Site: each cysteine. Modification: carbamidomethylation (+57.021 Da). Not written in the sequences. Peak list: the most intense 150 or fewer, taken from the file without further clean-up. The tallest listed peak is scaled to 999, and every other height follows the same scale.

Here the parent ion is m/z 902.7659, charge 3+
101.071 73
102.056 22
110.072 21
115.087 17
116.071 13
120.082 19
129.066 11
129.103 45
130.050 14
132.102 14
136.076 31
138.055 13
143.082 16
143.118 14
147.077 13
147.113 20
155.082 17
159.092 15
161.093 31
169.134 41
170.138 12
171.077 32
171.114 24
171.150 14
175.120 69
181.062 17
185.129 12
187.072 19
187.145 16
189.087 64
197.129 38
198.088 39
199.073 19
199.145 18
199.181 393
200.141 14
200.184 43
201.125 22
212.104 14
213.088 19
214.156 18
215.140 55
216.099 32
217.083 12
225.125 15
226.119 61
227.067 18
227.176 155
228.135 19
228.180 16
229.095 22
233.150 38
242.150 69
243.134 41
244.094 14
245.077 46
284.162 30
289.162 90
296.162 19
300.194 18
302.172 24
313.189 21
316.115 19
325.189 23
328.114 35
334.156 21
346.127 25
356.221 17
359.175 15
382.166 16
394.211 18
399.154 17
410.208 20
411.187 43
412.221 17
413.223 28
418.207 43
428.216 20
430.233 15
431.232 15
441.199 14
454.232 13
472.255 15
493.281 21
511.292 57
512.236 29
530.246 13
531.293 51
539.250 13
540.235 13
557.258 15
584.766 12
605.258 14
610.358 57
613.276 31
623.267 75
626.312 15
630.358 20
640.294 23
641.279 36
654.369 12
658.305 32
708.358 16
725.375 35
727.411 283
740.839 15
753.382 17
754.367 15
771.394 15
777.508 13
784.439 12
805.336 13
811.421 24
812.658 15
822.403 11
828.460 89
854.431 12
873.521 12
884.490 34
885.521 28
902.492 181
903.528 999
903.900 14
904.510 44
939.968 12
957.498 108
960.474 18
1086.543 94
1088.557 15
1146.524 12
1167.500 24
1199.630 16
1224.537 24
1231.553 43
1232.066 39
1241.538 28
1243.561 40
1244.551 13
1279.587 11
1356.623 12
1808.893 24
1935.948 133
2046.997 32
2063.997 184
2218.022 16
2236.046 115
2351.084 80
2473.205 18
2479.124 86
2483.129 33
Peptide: none found
Precursor neutral mass: 2705.276 Da

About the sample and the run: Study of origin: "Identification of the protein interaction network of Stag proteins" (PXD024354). Taxon: Homo sapiens. The sample: strain: HCT116 RAD21-mAID-mClover OsTIR1; material: chromatin-bound protein immunoprecipitate. The digest was prepared with trypsin. The instrument in this experiment was Q Exactive. Processing: isotope clusters collapsed and converted to charge 1; other peaks left as measured.